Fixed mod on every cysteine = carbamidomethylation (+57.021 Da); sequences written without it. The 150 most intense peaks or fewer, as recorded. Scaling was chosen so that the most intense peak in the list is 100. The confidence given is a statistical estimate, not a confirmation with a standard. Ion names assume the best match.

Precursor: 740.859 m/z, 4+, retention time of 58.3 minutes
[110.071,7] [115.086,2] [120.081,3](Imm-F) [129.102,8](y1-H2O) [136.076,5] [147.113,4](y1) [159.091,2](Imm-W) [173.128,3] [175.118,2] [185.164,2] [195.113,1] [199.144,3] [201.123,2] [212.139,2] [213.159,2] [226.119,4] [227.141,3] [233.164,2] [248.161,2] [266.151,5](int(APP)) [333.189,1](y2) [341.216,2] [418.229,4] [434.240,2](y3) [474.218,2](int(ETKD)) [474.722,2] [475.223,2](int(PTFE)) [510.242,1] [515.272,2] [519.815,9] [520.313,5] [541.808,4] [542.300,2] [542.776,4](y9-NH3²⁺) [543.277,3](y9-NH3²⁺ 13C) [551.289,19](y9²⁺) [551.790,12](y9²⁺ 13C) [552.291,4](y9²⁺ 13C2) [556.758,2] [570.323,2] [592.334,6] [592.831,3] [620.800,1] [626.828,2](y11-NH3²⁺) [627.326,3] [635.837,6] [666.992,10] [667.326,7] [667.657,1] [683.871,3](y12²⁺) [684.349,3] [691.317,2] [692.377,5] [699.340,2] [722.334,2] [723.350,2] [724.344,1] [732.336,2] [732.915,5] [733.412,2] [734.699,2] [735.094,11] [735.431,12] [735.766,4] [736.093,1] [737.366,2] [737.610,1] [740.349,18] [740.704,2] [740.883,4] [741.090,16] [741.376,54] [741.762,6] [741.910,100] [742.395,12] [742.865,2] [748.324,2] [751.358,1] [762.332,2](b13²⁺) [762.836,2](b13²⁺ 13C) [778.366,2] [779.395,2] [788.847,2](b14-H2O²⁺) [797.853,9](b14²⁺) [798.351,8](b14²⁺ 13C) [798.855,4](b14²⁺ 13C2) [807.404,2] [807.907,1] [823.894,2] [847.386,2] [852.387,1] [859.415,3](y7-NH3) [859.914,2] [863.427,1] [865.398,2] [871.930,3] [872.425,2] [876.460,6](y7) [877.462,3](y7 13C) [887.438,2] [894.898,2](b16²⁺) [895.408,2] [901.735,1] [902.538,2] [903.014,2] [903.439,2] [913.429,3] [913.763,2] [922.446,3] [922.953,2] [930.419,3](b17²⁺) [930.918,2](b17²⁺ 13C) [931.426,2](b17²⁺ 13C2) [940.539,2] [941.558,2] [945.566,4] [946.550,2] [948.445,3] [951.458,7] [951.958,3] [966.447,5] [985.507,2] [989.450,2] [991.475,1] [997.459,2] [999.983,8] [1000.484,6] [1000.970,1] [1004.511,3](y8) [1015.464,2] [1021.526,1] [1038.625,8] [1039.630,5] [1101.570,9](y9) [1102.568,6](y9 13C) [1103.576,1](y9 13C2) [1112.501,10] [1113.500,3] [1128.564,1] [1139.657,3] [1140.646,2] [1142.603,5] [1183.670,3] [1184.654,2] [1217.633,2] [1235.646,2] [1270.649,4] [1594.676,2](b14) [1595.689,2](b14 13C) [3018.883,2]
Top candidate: MPTFESEETKDVEAPPAPQNSQLTWK
Assignment confidence: 90%
Runners-up: n/a
Modified residues: none | Calculated mass: 2959.3910 Da | Intensity explained: 21% | Bonds covered: 9 of 25 | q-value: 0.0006 | Protein match: Striatin-3 (Strn3, Q9ERG2) | Residues: 148-173 | Residues the ladder does not order: M1-E13, N20-L23

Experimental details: The analysed material came from Mus musculus. Conditions of this sample: material: primary myoblasts; genotype: floxed control (Tnf flox); time: 2 days differentiation; extract: nuclear protein fraction. Digestion protease: trypsin. Instrument: Orbitrap Exploris 480, HCD.